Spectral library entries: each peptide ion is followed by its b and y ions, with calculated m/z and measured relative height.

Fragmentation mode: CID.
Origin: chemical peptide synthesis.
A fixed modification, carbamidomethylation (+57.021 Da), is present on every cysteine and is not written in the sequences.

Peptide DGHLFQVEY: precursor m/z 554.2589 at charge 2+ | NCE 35
173.056 (Intensität 0.01) b2
182.081 (Intensität 0.32) y1
212.103 (Intensität 0.01) b4++
285.637 (Intensität 0.01) b5++
310.115 (Intensität 0.10) b3
311.124 (Intensität 0.13) y2
349.666 (Intensität 0.01) b6++
399.201 (Intensität 0.09) b7++
410.192 (Intensität 0.08) y3
423.199 (Intensität 0.06) b4
463.722 (Intensität 1.00) b8++
468.235 (Intensität 0.01) y7++
496.745 (Intensität 0.01) y8++
538.251 (Intensität 0.06) y4
570.267 (Intensität 0.07) b5
685.319 (Intensität 0.03) y5
698.326 (Intensität 0.20) b6
797.394 (Intensität 0.56) b7
798.403 (Intensität 0.20) y6
926.437 (Intensität 0.84) b8

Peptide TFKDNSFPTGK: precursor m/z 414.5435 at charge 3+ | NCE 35
147.113 (Intensität 0.01) y1
153.095 (Intensität 0.01) y3++
189.113 (Intensität 0.01) b3++
201.621 (Intensität 0.12) y4++
204.134 (Intensität 0.01) y2
246.626 (Intensität 0.01) b4++
249.123 (Intensität 0.05) b2
275.155 (Intensität 0.04) y5++
303.648 (Intensität 0.01) b5++
305.182 (Intensität 0.02) y3
318.671 (Intensität 0.01) y6++
347.164 (Intensität 0.06) b6++
375.693 (Intensität 0.01) y7++
377.218 (Intensität 0.01) b3
402.235 (Intensität 1.00) y4
420.698 (Intensität 0.02) b7++
433.206 (Intensität 0.01) y8++
469.224 (Intensität 0.01) b8++
492.245 (Intensität 0.01) b4
497.254 (Intensität 0.15) y9++
519.748 (Intensität 0.01) b9++
548.259 (Intensität 0.01) b10++
549.303 (Intensität 0.06) y5
570.788 (Intensität 0.09) y10++
606.288 (Intensität 0.01) b5
636.335 (Intensität 0.01) y6
693.320 (Intensität 0.13) b6
750.378 (Intensität 0.01) y7
840.389 (Intensität 0.04) b7
865.405 (Intensität 0.01) y8

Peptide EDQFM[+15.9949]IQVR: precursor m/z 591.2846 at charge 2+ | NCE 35
175.119 (Intensität 0.12) y1
245.077 (Intensität 0.01) b2
274.187 (Intensität 0.33) y2
373.135 (Intensität 0.04) b3
402.246 (Intensität 1.00) y3
405.221 (Intensität 0.03) y6++
469.250 (Intensität 0.17) y7++
515.330 (Intensität 0.67) y4
520.204 (Intensität 0.03) b4
526.763 (Intensität 0.02) y8++
662.365 (Intensität 0.43) y5
667.239 (Intensität 0.09) b5
780.323 (Intensität 0.10) b6
809.434 (Intensität 0.33) y6
908.382 (Intensität 0.08) b7
937.492 (Intensität 0.25) y7
1007.450 (Intensität 0.12) b8

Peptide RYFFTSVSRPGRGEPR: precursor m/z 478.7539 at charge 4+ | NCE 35
175.119 (Intensität 0.03) y1
201.111 (Intensität 0.01) y3++
234.124 (Intensität 0.01) b3++
272.172 (Intensität 0.28) y2
307.658 (Intensität 0.01) b4++
307.672 (Intensität 0.01) y5++
308.842 (Intensität 0.01) y8+++
320.172 (Intensität 0.01) b2
336.183 (Intensität 0.01) y6++
337.853 (Intensität 0.01) y9+++
358.182 (Intensität 0.01) b5++
370.876 (Intensität 0.01) y10+++
382.201 (Intensität 0.01) b9+++
384.709 (Intensität 0.02) y7++
399.886 (Intensität 0.01) y11+++
401.214 (Intensität 0.01) y3
401.698 (Intensität 0.01) b6++
414.552 (Intensität 0.01) b10+++
433.560 (Intensität 0.01) b11+++
433.569 (Intensität 0.01) y12+++
451.232 (Intensität 0.01) b7++
458.236 (Intensität 0.02) y4
462.760 (Intensität 0.01) y8++
467.240 (Intensität 0.05) b3
482.592 (Intensität 0.01) y13+++
485.593 (Intensität 0.03) b12+++
494.748 (Intensität 0.01) b8++
504.600 (Intensität 0.02) b13+++
506.276 (Intensität 0.01) y9++
531.615 (Intensität 0.03) y14+++
547.615 (Intensität 1.00) b14+++
555.810 (Intensität 0.01) y10++
572.799 (Intensität 0.01) b9++
579.966 (Intensität 0.02) b15+++
585.969 (Intensität 0.09) y15+++
599.326 (Intensität 0.02) y11++
614.309 (Intensität 0.04) b4
614.337 (Intensität 0.04) y5
621.325 (Intensität 0.01) b10++
649.836 (Intensität 0.02) b11++
649.850 (Intensität 0.02) y12++
671.358 (Intensität 0.01) y6
715.356 (Intensität 0.01) b5
723.384 (Intensität 0.02) y13++
727.886 (Intensität 0.01) b12++
756.397 (Intensität 0.01) b13++
768.411 (Intensität 0.01) y7
796.918 (Intensität 0.01) y14++
802.388 (Intensität 0.02) b6
878.450 (Intensität 0.01) y15++
901.457 (Intensität 0.01) b7
988.489 (Intensität 0.01) b8
1011.544 (Intensität 0.01) y9
1110.613 (Intensität 0.01) y10

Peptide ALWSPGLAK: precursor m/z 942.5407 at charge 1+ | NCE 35
331.234 (Intensität 0.02) y3
371.208 (Intensität 0.01) b3
388.255 (Intensität 0.04) y4
458.240 (Intensität 0.04) b4
485.308 (Intensität 1.00) y5
555.293 (Intensität 0.01) b5
572.340 (Intensität 0.37) y6
612.314 (Intensität 0.07) b6
725.398 (Intensität 0.17) b7
758.420 (Intensität 0.22) y7
796.435 (Intensität 0.24) b8
871.504 (Intensität 0.01) y8

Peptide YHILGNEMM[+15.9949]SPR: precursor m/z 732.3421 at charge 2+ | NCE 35
272.172 (Intensität 0.04) y2
301.130 (Intensität 0.65) b2
359.204 (Intensität 0.07) y3
383.665 (Intensität 0.01) y6++
414.206 (Intensität 0.76) b7++
414.214 (Intensität 0.76) b3
440.686 (Intensität 0.01) y7++
469.197 (Intensität 0.02) y8++
479.726 (Intensität 0.01) b8++
506.239 (Intensität 0.05) y4
525.739 (Intensität 0.01) y9++
527.298 (Intensität 0.26) b4
553.244 (Intensität 0.01) b9++
582.281 (Intensität 0.02) y10++
584.319 (Intensität 0.10) b5
596.760 (Intensität 0.01) b10++
637.280 (Intensität 0.15) y5
650.810 (Intensität 0.26) y11++
698.362 (Intensität 0.07) b6
766.322 (Intensität 0.11) y6
827.405 (Intensität 0.10) b7
880.365 (Intensität 0.18) y7
937.387 (Intensität 0.91) y8
958.445 (Intensität 0.06) b8
1050.471 (Intensität 1.00) y9
1105.480 (Intensität 0.11) b9
1163.555 (Intensität 0.80) y10
1192.513 (Intensität 0.03) b10
1289.565 (Intensität 0.01) b11
1300.614 (Intensität 0.01) y11

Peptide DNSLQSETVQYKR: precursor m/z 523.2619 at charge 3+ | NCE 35
152.111 (Intensität 0.01) y2++
175.119 (Intensität 0.01) y1
230.077 (Intensität 0.16) b2
233.642 (Intensität 0.01) y3++
303.214 (Intensität 0.01) y2
317.109 (Intensität 0.04) b3
347.206 (Intensität 0.01) y5++
397.730 (Intensität 0.05) y6++
430.193 (Intensität 0.04) b4
462.251 (Intensität 0.04) y7++
466.277 (Intensität 0.01) y3
505.767 (Intensität 0.42) y8++
558.252 (Intensität 0.01) b5
569.796 (Intensität 0.42) y9++
594.336 (Intensität 0.01) y4
626.338 (Intensität 0.28) y10++
645.284 (Intensität 0.01) b6
669.854 (Intensität 1.00) y11++
693.404 (Intensität 0.01) y5
697.333 (Intensität 0.01) b12++
726.876 (Intensität 0.01) y12++
774.326 (Intensität 0.01) b7
794.452 (Intensität 0.01) y6
875.374 (Intensität 0.01) b8
923.495 (Intensität 0.01) y7
974.443 (Intensität 0.01) b9
1010.527 (Intensität 0.01) y8
1102.501 (Intensität 0.01) b10
1138.585 (Intensität 0.01) y9

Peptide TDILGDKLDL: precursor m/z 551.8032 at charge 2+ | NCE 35
217.082 (Intensität 0.09) b2
247.129 (Intensität 0.11) y2
302.171 (Intensität 0.04) y5++
330.166 (Intensität 0.40) b3
360.213 (Intensität 0.01) y3
372.200 (Intensität 0.01) b7++
387.224 (Intensität 0.01) y7++
428.742 (Intensität 0.01) b8++
443.250 (Intensität 0.34) b4
486.256 (Intensität 0.40) b9++
488.308 (Intensität 0.05) y4
500.271 (Intensität 0.04) b5
501.279 (Intensität 0.01) y9++
603.335 (Intensität 0.08) y5
615.298 (Intensität 0.04) b6
660.356 (Intensität 1.00) y6
743.393 (Intensität 0.04) b7
773.440 (Intensität 0.56) y7
856.477 (Intensität 0.24) b8
886.524 (Intensität 0.22) y8
971.504 (Intensität 0.23) b9
1001.551 (Intensität 0.01) y9

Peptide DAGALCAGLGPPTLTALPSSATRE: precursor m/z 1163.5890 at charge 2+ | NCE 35
405.209 (Intensität 0.01) y3
428.214 (Intensität 0.01) b5
476.246 (Intensität 0.02) y4
563.278 (Intensität 0.02) y5
588.245 (Intensität 0.01) b6
650.310 (Intensität 0.02) y6
659.282 (Intensität 0.02) b7
672.362 (Intensität 0.01) y13++
716.303 (Intensität 0.03) b8
720.888 (Intensität 0.01) y14++
747.363 (Intensität 1.00) y7
749.399 (Intensität 0.05) y15++
829.387 (Intensität 0.11) b9
834.452 (Intensität 0.01) y17++
860.447 (Intensität 0.19) y8
886.409 (Intensität 0.13) b10
931.484 (Intensität 0.08) y9
949.986 (Intensität 0.05) y19++
983.461 (Intensität 0.01) b11
1006.528 (Intensität 0.05) y20++
1032.532 (Intensität 0.13) y10
1042.046 (Intensität 0.02) y21++
1070.557 (Intensität 0.04) y22++
1080.514 (Intensität 0.02) b12
1090.062 (Intensität 0.10) b23++
1106.076 (Intensität 0.04) y23++
1145.616 (Intensität 0.08) y11
1181.562 (Intensität 0.01) b13
1246.664 (Intensität 0.01) y12
1294.646 (Intensität 0.07) b14
1343.717 (Intensität 0.02) y13
1395.694 (Intensität 0.03) b15
1440.769 (Intensität 0.39) y14
1466.731 (Intensität 0.08) b16
1497.791 (Intensität 0.39) y15
1579.815 (Intensität 0.42) b17
1610.875 (Intensität 0.03) y16
1667.896 (Intensität 0.08) y17
1676.868 (Intensität 0.01) b18
1738.933 (Intensität 0.03) y18
1763.900 (Intensität 0.01) b19
1850.932 (Intensität 0.01) b20
1898.964 (Intensität 0.02) y19
1921.969 (Intensität 0.01) b21

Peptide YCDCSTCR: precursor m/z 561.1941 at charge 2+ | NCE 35
175.119 (Intensität 0.05) y1
262.118 (Intensität 0.04) y4++
324.101 (Intensität 0.24) b2
335.150 (Intensität 0.08) y2
342.134 (Intensität 0.03) y5++
436.197 (Intensität 0.17) y3
439.128 (Intensität 0.15) b3
479.662 (Intensität 0.51) y7++
523.229 (Intensität 0.29) y4
599.159 (Intensität 0.05) b4
683.260 (Intensität 0.34) y5
686.191 (Intensität 0.02) b5
787.239 (Intensität 0.01) b6
798.287 (Intensität 1.00) y6
947.269 (Intensität 0.09) b7
958.318 (Intensität 0.14) y7

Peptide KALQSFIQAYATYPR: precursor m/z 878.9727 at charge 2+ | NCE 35
272.172 (Intensität 0.10) y2
313.223 (Intensität 0.06) b3
421.214 (Intensität 0.01) y7++
435.235 (Intensität 0.20) y3
441.282 (Intensität 0.06) b4
485.243 (Intensität 0.01) y8++
494.285 (Intensität 0.01) b9++
528.314 (Intensität 0.05) b5
536.283 (Intensität 0.23) y4
541.785 (Intensität 0.01) y9++
607.320 (Intensität 0.44) y5
611.335 (Intensität 0.01) b11++
615.319 (Intensität 0.02) y10++
675.382 (Intensität 0.16) b6
743.390 (Intensität 0.03) b13++
770.383 (Intensität 0.65) y6
779.407 (Intensität 0.06) y13++
788.466 (Intensität 0.35) b7
814.925 (Intensität 0.07) y14++
841.420 (Intensität 0.62) y7
916.525 (Intensität 0.16) b8
969.479 (Intensität 1.00) y8
987.562 (Intensität 0.18) b9
1082.563 (Intensität 0.73) y9
1150.625 (Intensität 0.24) b10
1221.663 (Intensität 0.12) b11
1229.631 (Intensität 0.42) y10
1316.663 (Intensität 0.82) y11
1322.710 (Intensität 0.15) b12
1444.722 (Intensität 0.30) y12
1485.774 (Intensität 0.14) b13
1557.806 (Intensität 0.12) y13
1582.826 (Intensität 0.02) b14
1628.843 (Intensität 0.10) y14

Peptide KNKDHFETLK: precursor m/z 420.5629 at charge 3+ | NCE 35
147.113 (Intensität 0.11) y1
181.126 (Intensität 0.03) y3++
186.124 (Intensität 0.03) b3++
243.145 (Intensität 0.05) b2
260.197 (Intensität 0.04) y2
312.167 (Intensität 0.05) b5++
361.245 (Intensität 0.09) y3
371.240 (Intensität 0.18) b3
385.701 (Intensität 0.30) b6++
387.711 (Intensität 0.33) y6++
445.224 (Intensität 0.12) y7++
450.222 (Intensität 0.13) b7++
486.267 (Intensität 0.11) b4
490.287 (Intensität 0.11) y4
500.746 (Intensität 0.17) b8++
509.272 (Intensität 0.15) y8++
557.288 (Intensität 0.67) b9++
566.293 (Intensität 1.00) y9++
623.326 (Intensität 0.04) b5
637.356 (Intensität 0.16) y5
770.394 (Intensität 0.02) b6
774.414 (Intensität 0.03) y6
889.441 (Intensität 0.02) y7
1000.485 (Intensität 0.01) b8

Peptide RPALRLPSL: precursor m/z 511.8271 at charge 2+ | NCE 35
219.134 (Intensität 0.07) y2
254.161 (Intensität 0.06) b2
293.190 (Intensität 0.01) y5++
297.695 (Intensität 0.44) b5++
316.187 (Intensität 0.27) y3
325.198 (Intensität 0.05) b3
349.732 (Intensität 0.01) y6++
354.237 (Intensität 0.16) b6++
402.764 (Intensität 0.04) b7++
429.271 (Intensität 0.12) y4
433.777 (Intensität 0.34) y8++
438.282 (Intensität 0.14) b4
446.280 (Intensität 0.33) b8++
585.372 (Intensität 0.03) y5
594.383 (Intensität 0.05) b5
698.456 (Intensität 0.06) y6
707.468 (Intensität 0.01) b6
769.493 (Intensität 0.15) y7
804.520 (Intensität 0.02) b7
866.546 (Intensität 1.00) y8
891.552 (Intensität 0.03) b8